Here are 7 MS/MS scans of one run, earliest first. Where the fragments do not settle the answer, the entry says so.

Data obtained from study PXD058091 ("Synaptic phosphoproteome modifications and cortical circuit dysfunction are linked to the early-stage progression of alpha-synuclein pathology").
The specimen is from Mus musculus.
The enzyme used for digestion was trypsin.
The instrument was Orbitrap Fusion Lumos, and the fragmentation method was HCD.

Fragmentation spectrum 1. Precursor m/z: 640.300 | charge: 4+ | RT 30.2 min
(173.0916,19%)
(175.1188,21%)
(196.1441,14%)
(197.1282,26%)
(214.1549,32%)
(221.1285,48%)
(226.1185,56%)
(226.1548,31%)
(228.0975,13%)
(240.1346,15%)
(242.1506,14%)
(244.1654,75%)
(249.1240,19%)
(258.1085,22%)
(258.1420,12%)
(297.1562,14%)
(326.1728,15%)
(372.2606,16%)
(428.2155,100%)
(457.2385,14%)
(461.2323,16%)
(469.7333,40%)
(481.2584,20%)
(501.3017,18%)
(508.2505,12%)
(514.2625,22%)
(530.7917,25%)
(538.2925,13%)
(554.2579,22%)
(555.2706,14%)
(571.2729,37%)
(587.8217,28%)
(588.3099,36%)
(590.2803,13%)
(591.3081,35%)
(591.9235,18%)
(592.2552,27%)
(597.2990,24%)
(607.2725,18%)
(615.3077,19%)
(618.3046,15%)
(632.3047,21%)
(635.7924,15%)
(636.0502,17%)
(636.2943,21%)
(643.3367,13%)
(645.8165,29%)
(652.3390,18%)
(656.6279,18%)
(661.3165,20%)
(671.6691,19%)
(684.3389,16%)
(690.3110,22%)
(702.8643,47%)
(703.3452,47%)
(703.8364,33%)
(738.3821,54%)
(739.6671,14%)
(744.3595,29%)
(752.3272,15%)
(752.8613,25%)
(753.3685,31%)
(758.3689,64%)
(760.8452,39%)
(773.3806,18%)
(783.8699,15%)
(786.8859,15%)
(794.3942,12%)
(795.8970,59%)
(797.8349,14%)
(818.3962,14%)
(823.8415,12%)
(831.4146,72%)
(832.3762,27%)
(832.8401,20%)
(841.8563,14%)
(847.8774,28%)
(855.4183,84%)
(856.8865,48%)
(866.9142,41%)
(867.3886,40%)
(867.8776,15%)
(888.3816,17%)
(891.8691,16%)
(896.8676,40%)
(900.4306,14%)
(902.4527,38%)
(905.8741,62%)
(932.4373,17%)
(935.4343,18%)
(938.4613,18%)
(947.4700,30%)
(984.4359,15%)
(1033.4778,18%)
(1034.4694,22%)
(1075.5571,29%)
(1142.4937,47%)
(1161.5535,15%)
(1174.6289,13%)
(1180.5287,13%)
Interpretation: QLTFTAEDSGKESKT(ph)PPAEGQEK
Assignment confidence: 0.65
Next best: QLTFTAEDS(ph)GKESKTPPAEGQEK, 0.10; QLTFTAEDSGKES(ph)KTPPAEGQEK, 0.05; QLTFT(ph)AEDSGKESKTPPAEGQEK, 0.05
Interpreted peaks, taking the likeliest candidate: 214.1549 a2, 242.1506 b2, 258.1085 internal-AEG, 258.1420 y2-H2O, 326.1728 b3-NH3, 428.2155 y8++, 461.2323 y4, 469.7333 y9-H3PO4++, 508.2505 b14+++, 590.2803 y5, 591.3081 b5, 635.7924 p-H2O++++, 636.0502 p-NH3++++, 656.6279 y18+++, 661.3165 y6, 690.3110 y19+++, 752.8613 b14-H2O++, 753.3685 b14-NH3++, 758.3689 y7, 773.3806 b7-H2O, 855.4183 y8, 935.4343 y18-H3PO4++, 938.4613 y9-H3PO4, 984.4359 y18++, 1161.5535 b11-NH3

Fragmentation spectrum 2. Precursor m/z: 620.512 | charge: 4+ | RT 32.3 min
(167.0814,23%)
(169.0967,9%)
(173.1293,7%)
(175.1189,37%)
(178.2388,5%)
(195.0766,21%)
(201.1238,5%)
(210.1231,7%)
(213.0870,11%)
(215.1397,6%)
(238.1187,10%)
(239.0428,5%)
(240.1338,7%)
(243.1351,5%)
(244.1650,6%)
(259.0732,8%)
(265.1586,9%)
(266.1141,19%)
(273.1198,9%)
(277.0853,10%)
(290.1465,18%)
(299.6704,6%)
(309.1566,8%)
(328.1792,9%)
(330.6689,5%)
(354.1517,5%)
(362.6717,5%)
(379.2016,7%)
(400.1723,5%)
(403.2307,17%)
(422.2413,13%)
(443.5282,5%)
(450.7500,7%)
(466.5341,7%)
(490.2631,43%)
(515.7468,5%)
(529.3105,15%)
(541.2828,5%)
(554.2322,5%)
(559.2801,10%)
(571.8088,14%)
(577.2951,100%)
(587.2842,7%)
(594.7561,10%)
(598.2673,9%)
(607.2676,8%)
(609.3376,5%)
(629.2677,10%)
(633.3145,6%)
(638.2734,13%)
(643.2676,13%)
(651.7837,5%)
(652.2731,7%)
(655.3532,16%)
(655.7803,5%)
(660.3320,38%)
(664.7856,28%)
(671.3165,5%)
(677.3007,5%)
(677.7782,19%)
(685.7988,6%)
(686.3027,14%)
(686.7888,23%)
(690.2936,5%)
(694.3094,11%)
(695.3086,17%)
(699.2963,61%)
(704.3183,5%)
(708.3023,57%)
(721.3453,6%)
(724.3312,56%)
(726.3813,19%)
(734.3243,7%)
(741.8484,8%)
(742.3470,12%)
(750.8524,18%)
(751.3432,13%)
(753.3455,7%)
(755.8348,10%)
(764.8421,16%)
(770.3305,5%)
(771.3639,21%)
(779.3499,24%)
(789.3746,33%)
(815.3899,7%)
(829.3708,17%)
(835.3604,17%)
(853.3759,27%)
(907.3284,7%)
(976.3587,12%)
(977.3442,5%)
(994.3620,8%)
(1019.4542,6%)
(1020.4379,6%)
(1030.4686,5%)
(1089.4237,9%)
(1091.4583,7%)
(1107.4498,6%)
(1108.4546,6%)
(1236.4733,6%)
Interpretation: AS(ph)PALGSGHHDGSGDSLEM(ox)SSLDR
Assignment confidence: 0.95
Next best: none
Interpreted peaks: 175.1189 y1, 238.1187 b3-H3PO4, 239.0428 b2, 273.1198 y2-NH3, 290.1465 y2, 309.1566 b4-H3PO4, 330.6689 y6-CH4SO++, 354.1517 y6-NH3++, 362.6717 y6++, 403.2307 y3, 422.2413 b5-H3PO4, 490.2631 y4, 559.2801 y5-H2O, 577.2951 y5, 607.2676 b14-H3PO4++, 660.3320 y6-CH4SO, 664.7856 b15-H3PO4++, 708.3023 b16-H3PO4++, 724.3312 y6, 764.8421 b17-H3PO4++, 789.3746 y7-CH4SO, 829.3708 b18-H3PO4++, 835.3604 y7-H2O, 853.3759 y7, 1236.4733 b13-H2O

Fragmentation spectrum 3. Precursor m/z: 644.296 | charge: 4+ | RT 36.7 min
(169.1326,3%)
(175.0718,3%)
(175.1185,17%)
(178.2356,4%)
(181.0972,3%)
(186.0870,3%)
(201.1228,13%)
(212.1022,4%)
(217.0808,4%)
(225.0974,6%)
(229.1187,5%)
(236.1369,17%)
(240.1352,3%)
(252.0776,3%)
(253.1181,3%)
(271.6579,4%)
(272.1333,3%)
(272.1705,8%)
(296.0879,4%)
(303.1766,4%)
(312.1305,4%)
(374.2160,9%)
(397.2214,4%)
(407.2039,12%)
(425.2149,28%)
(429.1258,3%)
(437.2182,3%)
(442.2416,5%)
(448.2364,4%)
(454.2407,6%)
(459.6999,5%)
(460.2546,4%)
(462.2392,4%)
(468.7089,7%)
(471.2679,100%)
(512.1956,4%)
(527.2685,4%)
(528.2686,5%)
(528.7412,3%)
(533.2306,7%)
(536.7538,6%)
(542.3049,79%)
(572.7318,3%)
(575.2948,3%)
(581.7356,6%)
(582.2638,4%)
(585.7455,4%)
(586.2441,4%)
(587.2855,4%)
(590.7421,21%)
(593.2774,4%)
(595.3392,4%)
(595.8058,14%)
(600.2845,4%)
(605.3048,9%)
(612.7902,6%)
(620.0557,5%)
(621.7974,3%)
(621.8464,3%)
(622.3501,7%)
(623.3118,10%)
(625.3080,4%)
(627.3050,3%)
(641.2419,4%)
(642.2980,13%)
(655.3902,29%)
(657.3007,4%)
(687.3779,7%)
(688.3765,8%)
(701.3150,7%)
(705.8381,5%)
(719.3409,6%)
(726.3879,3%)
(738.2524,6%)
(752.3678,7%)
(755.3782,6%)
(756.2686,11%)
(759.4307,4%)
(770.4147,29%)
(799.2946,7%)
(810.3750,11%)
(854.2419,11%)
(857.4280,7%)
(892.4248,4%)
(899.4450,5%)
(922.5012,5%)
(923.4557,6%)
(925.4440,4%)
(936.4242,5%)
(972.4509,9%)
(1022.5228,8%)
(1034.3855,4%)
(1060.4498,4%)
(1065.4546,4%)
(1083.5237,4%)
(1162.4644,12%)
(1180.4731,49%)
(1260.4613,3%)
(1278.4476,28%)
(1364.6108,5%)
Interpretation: AKTDHGAEIVYKS(ph)PVVS(ph)GDTSPR
Assignment confidence: 0.40
Next best: AKTDHGAEIVYKS(ph)PVVSGDTS(ph)PR, 0.25; AKTDHGAEIVY(ph)KSPVVS(ph)GDTSPR, 0.10; AKTDHGAEIVYKS(ph)PVVSGDT(ph)SPR, 0.05
Interpreted peaks, taking the likeliest candidate: 175.1185 y1, 272.1705 y2, 442.2416 y4-H2O, 460.2546 y4, 582.2638 y11-H3PO4++, 701.3150 y7-H3PO4, 799.2946 y7, 810.3750 b8, 899.4450 y9-H3PO4, 923.4557 b9, 1022.5228 b10

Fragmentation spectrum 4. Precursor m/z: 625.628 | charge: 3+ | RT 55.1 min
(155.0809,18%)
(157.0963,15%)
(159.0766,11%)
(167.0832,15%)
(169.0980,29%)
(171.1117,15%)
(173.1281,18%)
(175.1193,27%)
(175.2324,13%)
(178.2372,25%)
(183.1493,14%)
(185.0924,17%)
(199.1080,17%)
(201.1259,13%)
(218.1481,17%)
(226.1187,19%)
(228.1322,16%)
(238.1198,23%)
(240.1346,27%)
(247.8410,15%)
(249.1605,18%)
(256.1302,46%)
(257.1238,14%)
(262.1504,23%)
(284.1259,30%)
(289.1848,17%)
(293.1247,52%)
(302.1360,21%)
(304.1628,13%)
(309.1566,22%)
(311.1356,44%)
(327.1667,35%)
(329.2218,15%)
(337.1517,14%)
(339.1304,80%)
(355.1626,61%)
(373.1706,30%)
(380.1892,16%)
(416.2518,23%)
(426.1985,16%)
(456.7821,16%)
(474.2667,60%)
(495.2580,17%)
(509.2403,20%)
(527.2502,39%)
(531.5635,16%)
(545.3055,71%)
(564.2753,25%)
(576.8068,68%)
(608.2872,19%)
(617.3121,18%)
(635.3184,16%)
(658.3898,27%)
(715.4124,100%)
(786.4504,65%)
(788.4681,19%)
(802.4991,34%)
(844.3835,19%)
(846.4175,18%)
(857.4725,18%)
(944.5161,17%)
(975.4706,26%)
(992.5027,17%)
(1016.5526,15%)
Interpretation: (pyro)-QSSAPAS(ph)PAASAAGLAGQAAK
Assignment confidence: 0.35
Next best: (pyro)-QS(ph)SAPASPAASAAGLAGQAAK, 0.30; (pyro)-QSS(ph)APASPAASAAGLAGQAAK, 0.25
Interpreted peaks, taking the likeliest candidate: 201.1259 y2-NH3, 218.1481 y2, 238.1198 internal-SAP-H2O, 240.1346 internal-APA, 256.1302 internal-SAP, 257.1238 internal-AGQ, 289.1848 y3, 327.1667 internal-SAPA, 339.1304 b4-H2O, 474.2667 y5, 545.3055 y6, 658.3898 y7, 715.4124 y8, 786.4504 y9, 857.4725 y10, 944.5161 y11

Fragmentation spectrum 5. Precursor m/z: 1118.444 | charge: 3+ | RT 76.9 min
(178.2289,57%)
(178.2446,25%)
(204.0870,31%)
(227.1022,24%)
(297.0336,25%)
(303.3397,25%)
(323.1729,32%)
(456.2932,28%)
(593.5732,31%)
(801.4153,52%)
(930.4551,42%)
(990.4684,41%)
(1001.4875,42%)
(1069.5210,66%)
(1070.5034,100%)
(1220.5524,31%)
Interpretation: unknown

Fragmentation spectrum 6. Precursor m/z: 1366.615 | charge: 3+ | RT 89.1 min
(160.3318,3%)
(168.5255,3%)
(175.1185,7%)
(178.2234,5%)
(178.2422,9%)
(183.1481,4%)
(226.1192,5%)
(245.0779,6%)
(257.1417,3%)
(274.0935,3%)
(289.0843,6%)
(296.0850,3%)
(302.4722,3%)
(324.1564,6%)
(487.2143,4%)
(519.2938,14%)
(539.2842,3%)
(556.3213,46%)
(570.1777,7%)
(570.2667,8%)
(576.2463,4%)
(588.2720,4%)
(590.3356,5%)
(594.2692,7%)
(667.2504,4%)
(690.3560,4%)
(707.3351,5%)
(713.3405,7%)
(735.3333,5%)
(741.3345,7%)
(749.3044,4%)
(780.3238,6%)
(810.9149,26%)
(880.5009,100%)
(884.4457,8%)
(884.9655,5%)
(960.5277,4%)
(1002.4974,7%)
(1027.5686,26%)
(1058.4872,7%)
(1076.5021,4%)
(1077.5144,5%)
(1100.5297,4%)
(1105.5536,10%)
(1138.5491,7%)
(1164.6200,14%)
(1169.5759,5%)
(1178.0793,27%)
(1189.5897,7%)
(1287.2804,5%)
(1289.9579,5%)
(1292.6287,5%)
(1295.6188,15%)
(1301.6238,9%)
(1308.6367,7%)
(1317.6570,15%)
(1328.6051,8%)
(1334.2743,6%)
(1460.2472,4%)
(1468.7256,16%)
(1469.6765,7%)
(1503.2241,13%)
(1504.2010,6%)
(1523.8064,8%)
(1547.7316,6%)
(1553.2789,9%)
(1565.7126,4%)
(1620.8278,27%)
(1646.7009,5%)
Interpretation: (ac)-MDETS(ph)PLVS(ph)PERAQPPEYTFPSGSGAHFPQVPGGAVR
Assignment confidence: 0.75
Next best: (ac)-MDET(ph)SPLVS(ph)PERAQPPEYTFPSGSGAHFPQVPGGAVR, 0.15
Interpreted peaks, taking the likeliest candidate: 175.1185 y1, 226.1192 internal-QP, 245.0779 internal-DE, 289.0843 b2, 324.1564 internal-PPE, 556.3213 y6, 690.3560 y14++, 735.3333 internal-PPEYTF, 810.9149 y17++, 880.5009 y9, 884.4457 y18++, 1027.5686 y10, 1164.6200 y11, 1169.5759 y23-NH3++, 1178.0793 y23++, 1468.7256 y28++, 1503.2241 y29-H3PO4++, 1620.8278 y17

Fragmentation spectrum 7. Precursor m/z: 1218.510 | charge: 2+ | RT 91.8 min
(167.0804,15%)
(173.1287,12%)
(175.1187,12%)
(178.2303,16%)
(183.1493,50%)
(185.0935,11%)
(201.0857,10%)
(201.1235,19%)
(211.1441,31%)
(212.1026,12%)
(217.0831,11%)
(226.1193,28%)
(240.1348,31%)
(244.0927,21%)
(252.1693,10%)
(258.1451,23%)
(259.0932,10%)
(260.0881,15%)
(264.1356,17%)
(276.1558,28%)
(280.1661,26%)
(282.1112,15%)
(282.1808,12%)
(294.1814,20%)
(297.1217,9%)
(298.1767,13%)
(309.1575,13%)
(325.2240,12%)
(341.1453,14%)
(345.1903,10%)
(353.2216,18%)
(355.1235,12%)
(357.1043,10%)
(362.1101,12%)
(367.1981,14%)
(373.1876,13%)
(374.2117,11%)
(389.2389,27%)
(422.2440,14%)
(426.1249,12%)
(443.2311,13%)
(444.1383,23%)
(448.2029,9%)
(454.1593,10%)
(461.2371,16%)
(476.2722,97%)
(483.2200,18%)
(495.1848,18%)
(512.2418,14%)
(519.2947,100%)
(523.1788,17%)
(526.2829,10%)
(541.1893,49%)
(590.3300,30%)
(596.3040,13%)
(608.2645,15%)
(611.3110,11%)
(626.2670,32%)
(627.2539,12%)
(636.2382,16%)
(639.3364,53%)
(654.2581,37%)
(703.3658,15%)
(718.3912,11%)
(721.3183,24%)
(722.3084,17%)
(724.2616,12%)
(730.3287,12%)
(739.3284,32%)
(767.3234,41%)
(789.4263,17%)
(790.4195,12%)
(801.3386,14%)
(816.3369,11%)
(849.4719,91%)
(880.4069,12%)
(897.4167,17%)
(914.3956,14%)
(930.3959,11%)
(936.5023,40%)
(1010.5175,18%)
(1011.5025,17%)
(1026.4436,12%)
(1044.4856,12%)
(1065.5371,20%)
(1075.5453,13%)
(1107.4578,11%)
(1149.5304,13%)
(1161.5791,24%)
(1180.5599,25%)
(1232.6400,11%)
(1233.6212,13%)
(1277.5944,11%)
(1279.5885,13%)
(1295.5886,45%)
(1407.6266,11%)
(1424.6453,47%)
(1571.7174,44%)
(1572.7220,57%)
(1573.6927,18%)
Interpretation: (ac)-ASGDDS(ph)PIFEDDESPLYSLEK
Assignment confidence: 0.95
Next best: none
Interpreted peaks: 201.0857 b2, 258.1451 y2-H2O, 260.0881 internal-SGD, 276.1558 y2, 280.1661 internal-SPL-H2O, 298.1767 internal-SPL, 355.1235 b4-H2O, 389.2389 y3, 461.2371 internal-SPLY, 476.2722 y4, 639.3364 y5, 703.3658 internal-PLYSLE, 767.3234 b8-H3PO4, 849.4719 y7, 914.3956 b9-H3PO4, 936.5023 y8, 1065.5371 y9, 1180.5599 y10, 1277.5944 y11-H2O, 1295.5886 y11, 1407.6266 y12-NH3, 1424.6453 y12, 1571.7174 y13, 1572.7220 y13 iso1